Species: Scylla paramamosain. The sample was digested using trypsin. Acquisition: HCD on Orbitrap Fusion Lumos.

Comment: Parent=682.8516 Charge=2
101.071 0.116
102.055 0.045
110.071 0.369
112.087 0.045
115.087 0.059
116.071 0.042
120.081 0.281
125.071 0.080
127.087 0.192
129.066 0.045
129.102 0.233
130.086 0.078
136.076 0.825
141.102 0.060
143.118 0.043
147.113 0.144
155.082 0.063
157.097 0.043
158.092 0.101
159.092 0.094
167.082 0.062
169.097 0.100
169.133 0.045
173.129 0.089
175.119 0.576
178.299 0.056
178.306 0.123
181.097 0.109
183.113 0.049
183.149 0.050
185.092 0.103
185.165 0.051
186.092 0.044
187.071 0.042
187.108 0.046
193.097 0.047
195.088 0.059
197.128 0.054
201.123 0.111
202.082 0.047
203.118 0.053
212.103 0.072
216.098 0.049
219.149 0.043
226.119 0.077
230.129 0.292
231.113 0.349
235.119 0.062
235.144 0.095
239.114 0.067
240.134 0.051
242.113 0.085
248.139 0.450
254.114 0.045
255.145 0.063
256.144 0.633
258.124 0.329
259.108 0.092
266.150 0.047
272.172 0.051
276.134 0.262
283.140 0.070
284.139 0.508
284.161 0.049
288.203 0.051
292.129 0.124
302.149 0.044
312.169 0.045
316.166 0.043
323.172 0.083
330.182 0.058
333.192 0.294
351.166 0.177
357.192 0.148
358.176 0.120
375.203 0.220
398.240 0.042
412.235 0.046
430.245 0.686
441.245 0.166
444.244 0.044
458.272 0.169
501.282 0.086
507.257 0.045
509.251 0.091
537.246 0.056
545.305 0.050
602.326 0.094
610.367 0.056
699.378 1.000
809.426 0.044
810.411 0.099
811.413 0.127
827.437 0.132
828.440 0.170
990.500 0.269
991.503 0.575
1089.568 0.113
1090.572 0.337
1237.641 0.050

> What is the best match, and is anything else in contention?
QFVYQPGSPSVR
Confidence: very high

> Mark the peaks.
175.119 (y1), 458.272 (y4), 545.305 (y5), 602.326 (y6), 699.378 (y7), 827.437 (y8), 990.500 (y9), 1089.568 (y10), 276.134 (b2), 375.203 (b3), 158.092 (y1-NH3), 441.245 (y4-NH3), 809.426 (y8-H2O), 810.411 (y8-NH3), 258.124 (b2-H2O), 259.108 (b2-NH3), 357.192 (b3-H2O), 358.176 (b3-NH3), 101.071 (a1), 248.139 (a2), 242.113 (int PGS), 266.150 (int PSV-H2O), 283.140 (int QPG), 284.161 (int PSV), 112.087 (imm(R-NH3)), 120.081 (imm(F)), 136.076 (imm(Y))

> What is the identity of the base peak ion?
m/z 699.378 is y7: the last 7 residues (PGSPSVR), charge 1+.

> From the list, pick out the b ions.
b2 and b3.

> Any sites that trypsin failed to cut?
No site was missed.